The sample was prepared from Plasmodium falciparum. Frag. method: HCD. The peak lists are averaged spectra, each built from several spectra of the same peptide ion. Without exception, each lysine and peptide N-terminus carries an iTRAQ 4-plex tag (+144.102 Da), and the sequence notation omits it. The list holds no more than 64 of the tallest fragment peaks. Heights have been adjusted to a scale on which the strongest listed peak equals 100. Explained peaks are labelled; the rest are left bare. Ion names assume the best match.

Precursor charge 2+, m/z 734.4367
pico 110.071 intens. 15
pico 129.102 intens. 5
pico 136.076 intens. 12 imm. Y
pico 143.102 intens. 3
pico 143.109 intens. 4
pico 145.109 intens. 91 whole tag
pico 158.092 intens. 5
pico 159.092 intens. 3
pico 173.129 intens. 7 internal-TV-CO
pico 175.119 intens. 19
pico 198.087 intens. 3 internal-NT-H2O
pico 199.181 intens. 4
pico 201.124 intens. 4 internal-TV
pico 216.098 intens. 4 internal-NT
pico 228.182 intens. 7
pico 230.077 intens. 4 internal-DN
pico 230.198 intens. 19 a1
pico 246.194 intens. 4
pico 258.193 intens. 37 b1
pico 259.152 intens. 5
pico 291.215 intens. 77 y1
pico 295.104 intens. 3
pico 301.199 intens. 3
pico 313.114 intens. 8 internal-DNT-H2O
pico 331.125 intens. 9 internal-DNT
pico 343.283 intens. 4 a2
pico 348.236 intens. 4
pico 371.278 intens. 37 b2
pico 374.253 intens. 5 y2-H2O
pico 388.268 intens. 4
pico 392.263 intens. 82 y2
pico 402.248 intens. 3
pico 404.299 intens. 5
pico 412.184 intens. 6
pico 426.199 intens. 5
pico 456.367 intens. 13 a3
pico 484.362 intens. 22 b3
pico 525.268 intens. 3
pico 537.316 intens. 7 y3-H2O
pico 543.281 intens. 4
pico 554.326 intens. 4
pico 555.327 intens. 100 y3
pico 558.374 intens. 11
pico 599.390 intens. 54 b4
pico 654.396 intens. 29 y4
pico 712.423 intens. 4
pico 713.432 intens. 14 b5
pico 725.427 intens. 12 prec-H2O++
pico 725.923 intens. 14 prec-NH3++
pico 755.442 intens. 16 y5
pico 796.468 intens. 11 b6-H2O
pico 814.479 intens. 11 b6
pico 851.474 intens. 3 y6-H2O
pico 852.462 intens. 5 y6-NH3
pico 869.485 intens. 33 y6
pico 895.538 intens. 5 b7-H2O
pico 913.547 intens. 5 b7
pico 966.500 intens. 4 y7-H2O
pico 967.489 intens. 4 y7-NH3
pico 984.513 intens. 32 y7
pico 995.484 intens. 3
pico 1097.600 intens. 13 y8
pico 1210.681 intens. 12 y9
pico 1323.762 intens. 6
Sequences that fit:
- ILIDNTVYTK	99%
Chemical formula: C62[13C]6H114N14[15N]2O19
Matched intensity: 85%
Cleavages seen: 9 of 9